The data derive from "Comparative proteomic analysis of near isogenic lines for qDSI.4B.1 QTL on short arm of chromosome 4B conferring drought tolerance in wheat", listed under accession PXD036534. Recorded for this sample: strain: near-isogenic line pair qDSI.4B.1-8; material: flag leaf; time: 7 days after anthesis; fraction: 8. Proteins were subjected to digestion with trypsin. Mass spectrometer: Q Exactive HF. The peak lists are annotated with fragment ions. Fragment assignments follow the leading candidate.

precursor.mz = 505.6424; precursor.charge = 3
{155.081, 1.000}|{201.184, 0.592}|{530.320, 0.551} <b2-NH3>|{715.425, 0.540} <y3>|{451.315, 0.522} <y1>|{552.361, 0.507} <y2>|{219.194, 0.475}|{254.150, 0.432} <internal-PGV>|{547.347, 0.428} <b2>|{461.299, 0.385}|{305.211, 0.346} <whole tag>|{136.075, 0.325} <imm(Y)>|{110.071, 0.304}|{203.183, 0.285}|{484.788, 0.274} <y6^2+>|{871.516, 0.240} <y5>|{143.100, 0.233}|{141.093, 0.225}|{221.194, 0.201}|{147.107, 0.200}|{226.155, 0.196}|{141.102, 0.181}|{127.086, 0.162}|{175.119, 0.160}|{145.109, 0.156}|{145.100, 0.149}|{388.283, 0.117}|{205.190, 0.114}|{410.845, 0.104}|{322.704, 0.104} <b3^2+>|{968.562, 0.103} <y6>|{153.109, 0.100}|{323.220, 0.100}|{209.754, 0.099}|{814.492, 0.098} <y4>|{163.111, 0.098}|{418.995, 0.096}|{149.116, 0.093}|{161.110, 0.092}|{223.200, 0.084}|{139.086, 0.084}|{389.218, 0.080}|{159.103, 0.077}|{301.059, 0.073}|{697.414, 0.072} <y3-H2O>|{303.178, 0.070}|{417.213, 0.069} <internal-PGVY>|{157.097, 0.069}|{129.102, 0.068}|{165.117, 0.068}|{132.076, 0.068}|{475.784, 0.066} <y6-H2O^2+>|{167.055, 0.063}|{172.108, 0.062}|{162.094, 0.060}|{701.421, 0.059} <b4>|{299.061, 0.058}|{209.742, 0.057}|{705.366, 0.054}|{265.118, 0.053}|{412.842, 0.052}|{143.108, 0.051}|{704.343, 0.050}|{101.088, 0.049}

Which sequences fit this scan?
{"NK[iTRAQ8plex]PGVYTK[iTRAQ8plex]": "near certain, 99%"}

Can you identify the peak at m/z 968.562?
m/z 968.562 is y6: the last 6 residues (PGVYTK), charge 1+.

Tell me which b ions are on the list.
b2, b3 and b4.

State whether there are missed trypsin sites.
No, none.

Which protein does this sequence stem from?
Serine protease 1 (PRSS1, P00760, Bos taurus), residues 224 to 231; the same sequence is also encoded elsewhere (other genes: 1).